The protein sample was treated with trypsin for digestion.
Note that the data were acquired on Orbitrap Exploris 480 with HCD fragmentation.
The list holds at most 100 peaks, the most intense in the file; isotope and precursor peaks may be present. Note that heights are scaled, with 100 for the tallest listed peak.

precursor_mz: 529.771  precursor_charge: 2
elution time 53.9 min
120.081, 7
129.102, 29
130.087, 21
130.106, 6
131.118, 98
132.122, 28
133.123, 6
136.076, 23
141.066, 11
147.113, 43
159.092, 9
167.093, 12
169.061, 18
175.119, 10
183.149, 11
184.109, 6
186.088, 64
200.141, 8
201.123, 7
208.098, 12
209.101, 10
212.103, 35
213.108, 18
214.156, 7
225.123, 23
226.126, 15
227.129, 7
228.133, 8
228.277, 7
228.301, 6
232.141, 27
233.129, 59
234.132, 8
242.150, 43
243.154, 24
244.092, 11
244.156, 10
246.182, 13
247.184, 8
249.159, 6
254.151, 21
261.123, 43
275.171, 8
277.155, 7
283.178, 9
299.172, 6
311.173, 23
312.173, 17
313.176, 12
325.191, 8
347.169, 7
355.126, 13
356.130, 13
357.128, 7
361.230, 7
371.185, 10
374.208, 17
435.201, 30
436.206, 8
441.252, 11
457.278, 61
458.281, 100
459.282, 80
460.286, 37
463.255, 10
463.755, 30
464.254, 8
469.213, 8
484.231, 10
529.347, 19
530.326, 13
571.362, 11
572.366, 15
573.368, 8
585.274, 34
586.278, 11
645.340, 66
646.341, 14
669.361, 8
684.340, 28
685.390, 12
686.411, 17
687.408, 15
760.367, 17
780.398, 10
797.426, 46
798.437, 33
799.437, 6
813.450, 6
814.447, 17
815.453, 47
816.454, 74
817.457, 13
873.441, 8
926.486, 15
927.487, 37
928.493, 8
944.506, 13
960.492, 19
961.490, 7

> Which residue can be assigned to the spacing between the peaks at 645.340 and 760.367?
gap=115.027; residue=aspartate (D); residue mass=115.027

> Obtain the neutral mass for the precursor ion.
The m/z less the proton mass (1.00728), all multiplied by 2, is 1057.527 Da.

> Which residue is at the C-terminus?
That is lysine (K).

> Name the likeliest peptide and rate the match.
ANLDPIC[Carbamidomethyl]AGK
Posterior probability: 99%

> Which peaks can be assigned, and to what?
mz,ion
129.10,y1-H2O
130.09,y1-NH3
130.11,y1-H2O isotope
147.11,y1
169.06,b2-NH3
186.09,b2
275.17,y3
299.17,b3
435.20,y4
436.21,y4 isotope
645.34,y6
646.34,y6 isotope
760.37,y7